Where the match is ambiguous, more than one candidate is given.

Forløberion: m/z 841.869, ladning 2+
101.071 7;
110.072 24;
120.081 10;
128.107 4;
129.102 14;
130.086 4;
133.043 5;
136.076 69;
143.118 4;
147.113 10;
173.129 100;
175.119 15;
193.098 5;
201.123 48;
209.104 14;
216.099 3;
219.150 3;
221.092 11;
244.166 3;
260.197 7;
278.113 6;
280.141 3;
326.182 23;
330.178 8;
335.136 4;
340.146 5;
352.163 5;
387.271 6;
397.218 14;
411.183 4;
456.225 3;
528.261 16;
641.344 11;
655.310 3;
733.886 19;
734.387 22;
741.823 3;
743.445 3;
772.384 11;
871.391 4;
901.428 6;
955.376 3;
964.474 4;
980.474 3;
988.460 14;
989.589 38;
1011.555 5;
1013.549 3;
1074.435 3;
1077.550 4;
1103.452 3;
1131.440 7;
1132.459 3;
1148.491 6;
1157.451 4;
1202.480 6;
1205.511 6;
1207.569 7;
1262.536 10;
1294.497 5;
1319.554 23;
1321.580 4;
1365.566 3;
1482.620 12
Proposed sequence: TVYGGGC[Carbamidomethyl]SEMLMAHAV [very high]
Theoretical neutral mass: 1681.7262 Da
Backbone bonds with an ion: 12 of 15
Protein match: T-complex protein 1 subunit beta (CCT2, P78371)
Residues: 406-421
Species: Homo sapiens
Precursor neutral mass: 1681.723 Da
Ions assigned: 110.072 Imm-H, 133.043 Imm-C(cam), 136.076 Imm-Y, 173.129 a2+, 193.098 internal YG-CO, 201.123 b2+, 209.104 internal AH, 221.092 internal YG, 278.113 internal YGG, 280.141 internal AHA, 326.182 y3+, 335.136 internal YGGG, 340.146 internal MAH, 397.218 y4+, 411.183 internal MAHA, 528.261 y5+, 641.344 y6+, 772.384 y7+, 901.428 y8+, 988.460 y9+, 1148.491 y10+, 1205.511 y11+, 1262.536 y12+, 1319.554 y13+, 1482.620 y14+

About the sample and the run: Sample source (organism): Homo sapiens. Experimental condition: material: liver tissue; method: LC-MS/MS, Q Exactive HF. Acquired with HCD fragmentation.